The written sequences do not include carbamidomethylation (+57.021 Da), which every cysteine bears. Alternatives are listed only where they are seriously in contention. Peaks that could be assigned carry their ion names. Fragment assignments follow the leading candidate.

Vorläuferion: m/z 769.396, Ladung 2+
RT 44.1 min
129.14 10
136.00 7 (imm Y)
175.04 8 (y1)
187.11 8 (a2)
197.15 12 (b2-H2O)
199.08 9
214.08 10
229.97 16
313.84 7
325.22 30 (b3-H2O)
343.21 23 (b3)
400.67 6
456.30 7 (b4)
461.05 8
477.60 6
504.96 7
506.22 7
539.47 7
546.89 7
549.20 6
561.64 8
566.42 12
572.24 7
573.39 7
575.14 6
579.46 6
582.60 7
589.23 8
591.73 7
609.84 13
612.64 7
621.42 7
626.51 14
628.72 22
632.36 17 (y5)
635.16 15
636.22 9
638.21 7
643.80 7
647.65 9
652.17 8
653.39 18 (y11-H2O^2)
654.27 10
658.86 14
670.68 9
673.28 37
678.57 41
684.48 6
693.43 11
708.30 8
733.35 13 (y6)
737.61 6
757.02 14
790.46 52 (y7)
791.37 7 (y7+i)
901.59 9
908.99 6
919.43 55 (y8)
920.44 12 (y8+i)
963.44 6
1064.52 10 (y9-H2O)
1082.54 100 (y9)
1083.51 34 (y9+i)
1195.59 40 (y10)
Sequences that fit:
#1 ITQIYEGTSEIQR (99%)
Calculated monoisotopic mass: 1536.7784 Da; Share of listed intensity explained: 49%; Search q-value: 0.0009; Residues the ladder does not order: I1-Q3, S9-Q12

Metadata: Cleaved with trypsin. Run on Orbitrap Fusion, fragmented with HCD. Fragment masses are of low resolution, good to about 0.5 m/z.